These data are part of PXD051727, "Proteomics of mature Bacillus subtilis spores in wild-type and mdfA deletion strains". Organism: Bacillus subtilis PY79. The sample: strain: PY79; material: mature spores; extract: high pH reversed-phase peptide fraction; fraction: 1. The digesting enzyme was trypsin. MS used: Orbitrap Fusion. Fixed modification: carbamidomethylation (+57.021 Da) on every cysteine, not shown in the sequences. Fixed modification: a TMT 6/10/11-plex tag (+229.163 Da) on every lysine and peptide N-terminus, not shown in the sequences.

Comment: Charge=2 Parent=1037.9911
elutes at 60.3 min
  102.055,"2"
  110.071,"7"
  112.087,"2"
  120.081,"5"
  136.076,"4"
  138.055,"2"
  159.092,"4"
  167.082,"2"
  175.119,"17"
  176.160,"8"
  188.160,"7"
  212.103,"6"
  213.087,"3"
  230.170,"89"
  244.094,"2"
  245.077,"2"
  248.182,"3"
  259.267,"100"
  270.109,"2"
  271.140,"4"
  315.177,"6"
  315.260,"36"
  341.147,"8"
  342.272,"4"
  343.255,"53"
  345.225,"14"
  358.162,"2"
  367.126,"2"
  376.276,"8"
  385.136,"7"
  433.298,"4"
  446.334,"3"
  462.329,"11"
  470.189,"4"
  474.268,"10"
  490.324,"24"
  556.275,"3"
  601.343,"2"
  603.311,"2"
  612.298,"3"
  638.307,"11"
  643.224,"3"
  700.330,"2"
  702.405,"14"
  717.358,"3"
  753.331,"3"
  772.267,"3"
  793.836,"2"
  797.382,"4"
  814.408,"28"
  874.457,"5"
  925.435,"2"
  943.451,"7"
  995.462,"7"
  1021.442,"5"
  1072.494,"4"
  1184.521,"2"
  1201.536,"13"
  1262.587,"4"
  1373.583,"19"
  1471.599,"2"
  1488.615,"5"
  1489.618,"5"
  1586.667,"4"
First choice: IFPN(deam)GDEEEPNEEGLR
P(correct): 99%
Modifications: deamidation on N4; Molecular formula: C86[13C]4H136N21[15N]O34; Mass error: -0.8 ppm; Cleavages seen: 13 of 15; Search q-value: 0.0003; Species: Bacillus subtilis; Observed mass: 2073.968 Da; Order taken from the database: G5-D6, G14-L15
Fragment annotation: immonium E at 102.055; immonium R-17 at 112.087; immonium F at 120.081; y1 at 175.119; int(PN) at 212.103; int(PN(deam)) at 213.087; cleaved tag at 230.170; int(NE) at 244.094; int(DE) at 245.077; int(PN(deam)G) at 270.109; a1 at 315.260; int(EPN) at 341.147; b1 at 343.255; y3 at 345.225; int(PN(deam)GD) at 385.136; a2 at 462.329; int(EEPN) at 470.189; y4 at 474.268; b2 at 490.324; y5 at 603.311; int(PN(deam)GDEE) at 643.224; y6-17 at 700.330; b4 at 702.405; y6 at 717.358; y7-17 at 797.382; y7 at 814.408; b6 at 874.457; y8-18 at 925.435; y8 at 943.451; y9 at 1072.494; y10 at 1201.536; y12 at 1373.583; y13-17 at 1471.599; y13 at 1488.615; y13 M+1 at 1489.618